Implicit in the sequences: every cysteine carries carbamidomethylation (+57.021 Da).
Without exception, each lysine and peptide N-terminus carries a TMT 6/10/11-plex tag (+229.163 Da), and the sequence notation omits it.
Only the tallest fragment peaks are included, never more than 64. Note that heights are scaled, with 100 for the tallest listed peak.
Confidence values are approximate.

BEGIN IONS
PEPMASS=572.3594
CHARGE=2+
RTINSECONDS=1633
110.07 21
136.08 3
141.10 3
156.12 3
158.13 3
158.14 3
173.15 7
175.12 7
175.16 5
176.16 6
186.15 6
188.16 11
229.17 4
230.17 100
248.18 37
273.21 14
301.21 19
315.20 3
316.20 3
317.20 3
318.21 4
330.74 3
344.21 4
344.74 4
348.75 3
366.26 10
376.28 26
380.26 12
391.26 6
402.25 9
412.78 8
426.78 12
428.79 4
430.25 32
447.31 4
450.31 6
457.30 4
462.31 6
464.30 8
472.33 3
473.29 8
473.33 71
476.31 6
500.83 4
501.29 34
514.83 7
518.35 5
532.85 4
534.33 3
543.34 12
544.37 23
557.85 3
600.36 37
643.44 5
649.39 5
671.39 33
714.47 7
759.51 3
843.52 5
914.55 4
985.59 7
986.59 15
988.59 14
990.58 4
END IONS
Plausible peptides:
1. AEAVAPK: near certain
Calculated mass: 1142.7065 Da | Error: -2.0 ppm | Matched intensity: 56% | Cleavages seen: 6 of 6 | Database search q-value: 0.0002 | Neutral mass: 1142.704 Da
Peak assignments:
- 376.28: y1
- 473.33: y2
- 544.37: y3
- 714.47: y5
- 843.52: y6
- 301.21: b1
- 430.25: b2
- 501.29: b3
- 600.36: b4
- 671.39: b5
- 273.21: a1
- 402.25: a2
- 473.29: a3
- 230.17: whole tag

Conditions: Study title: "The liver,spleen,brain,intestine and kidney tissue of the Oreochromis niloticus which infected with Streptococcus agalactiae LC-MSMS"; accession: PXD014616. Material from Oreochromis niloticus niloticus was analysed. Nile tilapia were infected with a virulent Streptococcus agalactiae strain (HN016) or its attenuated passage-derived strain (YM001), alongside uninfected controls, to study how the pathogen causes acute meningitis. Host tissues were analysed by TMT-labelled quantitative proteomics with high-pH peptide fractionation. Proteolysis: trypsin. Mass spectrometer: Q Exactive. Fragmentation method: HCD.